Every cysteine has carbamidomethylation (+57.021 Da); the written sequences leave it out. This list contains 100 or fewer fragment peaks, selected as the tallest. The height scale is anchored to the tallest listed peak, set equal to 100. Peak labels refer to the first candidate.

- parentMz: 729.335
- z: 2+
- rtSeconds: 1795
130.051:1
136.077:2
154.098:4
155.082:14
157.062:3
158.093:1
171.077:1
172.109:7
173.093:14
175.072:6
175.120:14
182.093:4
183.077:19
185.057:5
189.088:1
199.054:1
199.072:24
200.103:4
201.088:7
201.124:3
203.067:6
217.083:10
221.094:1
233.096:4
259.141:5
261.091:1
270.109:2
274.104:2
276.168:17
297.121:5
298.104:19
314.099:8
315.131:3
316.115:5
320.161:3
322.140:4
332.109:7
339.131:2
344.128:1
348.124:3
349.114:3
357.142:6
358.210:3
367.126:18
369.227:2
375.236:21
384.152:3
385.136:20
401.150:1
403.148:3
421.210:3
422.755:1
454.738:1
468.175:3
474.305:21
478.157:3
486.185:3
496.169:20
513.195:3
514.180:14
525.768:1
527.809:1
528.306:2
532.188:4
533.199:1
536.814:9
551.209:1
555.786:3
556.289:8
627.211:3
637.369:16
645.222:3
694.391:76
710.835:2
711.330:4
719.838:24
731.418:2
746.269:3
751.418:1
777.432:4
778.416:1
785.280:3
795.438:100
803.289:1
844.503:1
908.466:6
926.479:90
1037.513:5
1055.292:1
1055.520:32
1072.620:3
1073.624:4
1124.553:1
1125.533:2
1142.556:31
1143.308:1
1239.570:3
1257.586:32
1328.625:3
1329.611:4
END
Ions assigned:
175.120: y1 +R
276.168: y2 +T
375.236: y3 +V
474.305: y4 +V
637.369: y5 +Y
694.391: y6 +G
795.438: y7 +T
926.479: y8 +M
1055.520: y9 +E
1142.556: y10 +S
1257.586: y11 +D
1328.625: y12 +A
201.088: b2 +Q[Deamidated]A
316.115: b3 +D
403.148: b4 +S
532.188: b5 +E
158.093: y1-NH3
259.141: y2-NH3
358.210: y3-NH3
777.432: y7-H2O
778.416: y7-NH3
908.466: y8-H2O
454.738: y8-H2O++
1037.513: y9-H2O
1124.553: y10-H2O
1125.533: y10-NH3
1239.570: y11-H2O
183.077: b2-H2O
298.104: b3-H2O
385.136: b4-H2O
514.180: b5-H2O
645.222: b6-H2O
746.269: b7-H2O
803.289: b8-H2O
173.093: a2
175.072: int. DS-CO
185.057: int. DS-H2O
189.088: int. SE-CO
199.072: int. SE-H2O
201.124: int. VT
203.067: int. DS
217.083: int. SE
221.094: int. GY
233.096: int. MT
261.091: int. EM
274.104: int. ADS
314.099: int. DSE-H2O
320.161: int. GYV
322.140: int. TGY
332.109: int. DSE
348.124: int. SEM
421.210: int. TGYV
136.077: immonium Y
Assignment: Q[Deamidated]ADSEMTGYVVTR
Assignment confidence: secure, 98%
Mods: deamidation on Q1 | Formula: C60H96N16O24S | Matched intensity: 78% | Neutral mass: 1456.655 Da | Residues the ladder does not order: none

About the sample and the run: Biological source: Homo sapiens. The sample was digested using trypsin. Fragmentation: HCD.